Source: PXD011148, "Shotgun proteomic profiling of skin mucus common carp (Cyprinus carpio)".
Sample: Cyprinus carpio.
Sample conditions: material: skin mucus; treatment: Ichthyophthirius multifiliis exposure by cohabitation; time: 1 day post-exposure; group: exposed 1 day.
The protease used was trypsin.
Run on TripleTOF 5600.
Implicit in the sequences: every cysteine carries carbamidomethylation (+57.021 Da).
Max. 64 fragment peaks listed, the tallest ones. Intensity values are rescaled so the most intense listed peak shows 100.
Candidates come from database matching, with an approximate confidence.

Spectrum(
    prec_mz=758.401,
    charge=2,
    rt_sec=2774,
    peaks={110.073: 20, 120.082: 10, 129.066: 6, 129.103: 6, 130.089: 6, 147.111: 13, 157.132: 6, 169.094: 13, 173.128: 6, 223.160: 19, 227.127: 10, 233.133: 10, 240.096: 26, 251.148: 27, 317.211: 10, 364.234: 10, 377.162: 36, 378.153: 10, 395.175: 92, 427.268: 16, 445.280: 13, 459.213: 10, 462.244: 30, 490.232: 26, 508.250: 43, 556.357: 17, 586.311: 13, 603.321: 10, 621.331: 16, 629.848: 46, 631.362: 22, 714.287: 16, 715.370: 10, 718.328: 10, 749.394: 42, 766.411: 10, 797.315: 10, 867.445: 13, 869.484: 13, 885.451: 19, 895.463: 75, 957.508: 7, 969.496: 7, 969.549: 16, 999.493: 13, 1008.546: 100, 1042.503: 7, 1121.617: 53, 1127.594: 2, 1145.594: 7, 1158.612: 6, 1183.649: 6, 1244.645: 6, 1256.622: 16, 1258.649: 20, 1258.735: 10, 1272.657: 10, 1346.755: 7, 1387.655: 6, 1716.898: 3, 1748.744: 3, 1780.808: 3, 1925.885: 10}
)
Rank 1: EQHIIYTWQGLK
P(correct): 0.99
Other possibilities: none
Modifications: none | Elemental formula: C71H106N18O19 | Monoisotopic mass: 1514.7882 Da | Intensity explained: 67% | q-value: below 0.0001 | Neutral mass: 1514.787 Da
Assignments:
- 1008.55: y(8)
- 395.18: b(3)
- 895.46: y(7)
- 1121.62: y(9)
- 629.85: y(10)²⁺
- 508.25: b(4)
- 749.39: p-H2O²⁺
- 377.16: b(3)-H2O
- 251.15: internal HI
- 240.10: b(2)-H2O
- 490.23: b(4)-H2O
- 631.36: y(5)
- 110.07: immonium H
- 885.45: b(7)
- 427.27: y(4)-H2O
- 621.33: b(5)
- 1256.62: b(10)
- 147.11: y(1)
- 445.28: y(4)
- 867.45: b(7)-H2O
- 364.23: internal HII
- 603.32: b(5)-H2O
- 715.37: y(6)-NH3
- 129.10: y(1)-H2O
- 130.09: y(1)-NH3